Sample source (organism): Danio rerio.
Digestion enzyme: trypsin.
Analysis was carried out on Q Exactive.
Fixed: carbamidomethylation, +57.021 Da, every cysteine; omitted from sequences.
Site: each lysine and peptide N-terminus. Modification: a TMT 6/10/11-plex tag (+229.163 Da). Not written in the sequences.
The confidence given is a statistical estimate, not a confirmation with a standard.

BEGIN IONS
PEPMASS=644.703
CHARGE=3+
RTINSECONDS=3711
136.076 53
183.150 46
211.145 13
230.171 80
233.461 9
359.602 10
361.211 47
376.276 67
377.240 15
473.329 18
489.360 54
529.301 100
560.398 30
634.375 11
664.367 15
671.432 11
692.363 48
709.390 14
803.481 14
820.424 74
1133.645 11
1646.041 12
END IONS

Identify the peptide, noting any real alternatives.
MPAYQPLVDQAIK, very high, 99%

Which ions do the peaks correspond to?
[(376.276, "y1"), (489.360, "y2"), (560.398, "y3"), (803.481, "y5"), (361.211, "b1"), (529.301, "b3"), (692.363, "b4"), (820.424, "b5"), (671.432, "y4-17"), (664.367, "a4"), (183.150, "int(PL-28)"), (211.145, "int(PL)"), (136.076, "immonium Y"), (230.171, "cleaved tag")]